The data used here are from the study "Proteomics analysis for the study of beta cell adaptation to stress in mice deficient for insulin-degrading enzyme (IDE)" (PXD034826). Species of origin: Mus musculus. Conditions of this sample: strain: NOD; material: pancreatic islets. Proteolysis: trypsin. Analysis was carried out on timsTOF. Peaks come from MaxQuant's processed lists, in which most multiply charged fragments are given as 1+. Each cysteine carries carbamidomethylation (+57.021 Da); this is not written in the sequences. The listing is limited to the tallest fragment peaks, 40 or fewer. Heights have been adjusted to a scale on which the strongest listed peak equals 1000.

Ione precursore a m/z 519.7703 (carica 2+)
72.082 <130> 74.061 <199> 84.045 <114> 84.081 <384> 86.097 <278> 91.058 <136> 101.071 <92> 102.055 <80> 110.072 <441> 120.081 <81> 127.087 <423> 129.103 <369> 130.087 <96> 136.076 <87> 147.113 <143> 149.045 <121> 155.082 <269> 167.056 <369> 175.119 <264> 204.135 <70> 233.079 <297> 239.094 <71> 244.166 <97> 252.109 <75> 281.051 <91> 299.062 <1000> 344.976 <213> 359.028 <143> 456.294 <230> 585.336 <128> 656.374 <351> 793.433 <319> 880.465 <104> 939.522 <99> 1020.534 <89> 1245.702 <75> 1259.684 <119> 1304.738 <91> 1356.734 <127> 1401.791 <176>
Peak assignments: 175.119 y1 +R, 456.294 y4 +PLA, 585.336 y5 +E, 656.374 y6 +A, 793.433 y7 +H, 880.465 y8 +S, 74.061 a1, 84.045 imm E-H2O, 86.097 imm L/I, 102.055 imm E, 110.072 imm H
Sequences that fit:
1. TGSHAEPLAR	almost certain, 99%
Modified residues: none
Mass error: +0.6 ppm
Intensity explained: 31%
Species: Mus musculus
Observed mass: 1037.526 Da